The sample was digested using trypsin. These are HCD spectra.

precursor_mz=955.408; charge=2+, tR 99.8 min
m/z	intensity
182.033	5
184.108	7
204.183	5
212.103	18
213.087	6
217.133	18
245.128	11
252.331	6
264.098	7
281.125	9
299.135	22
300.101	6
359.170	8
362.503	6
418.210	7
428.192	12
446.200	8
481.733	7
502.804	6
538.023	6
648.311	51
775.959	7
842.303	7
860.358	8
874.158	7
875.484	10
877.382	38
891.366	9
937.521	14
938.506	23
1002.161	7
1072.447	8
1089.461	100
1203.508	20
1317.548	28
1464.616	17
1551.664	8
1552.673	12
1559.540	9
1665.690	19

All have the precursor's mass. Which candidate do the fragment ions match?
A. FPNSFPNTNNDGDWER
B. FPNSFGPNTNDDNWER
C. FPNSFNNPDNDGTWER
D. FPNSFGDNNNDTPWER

Option C.

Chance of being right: 99%
Peak annotations:
- 1089.461: y9
- 648.311: y5
- 877.382: y7
- 1317.548: y11
- 299.135: internal-PNS
- 1203.508: y10
- 1665.690: y14
- 217.133: a2
- 212.103: internal-PN
- 1464.616: y12
- 428.192: b4-H2O
- 245.128: b2
- 281.125: internal-PNS-H2O
- 860.358: y7-NH3
- 359.170: b3
- 446.200: b4
- 418.210: a4
- 184.108: internal-PN-CO
- 213.087: internal-PD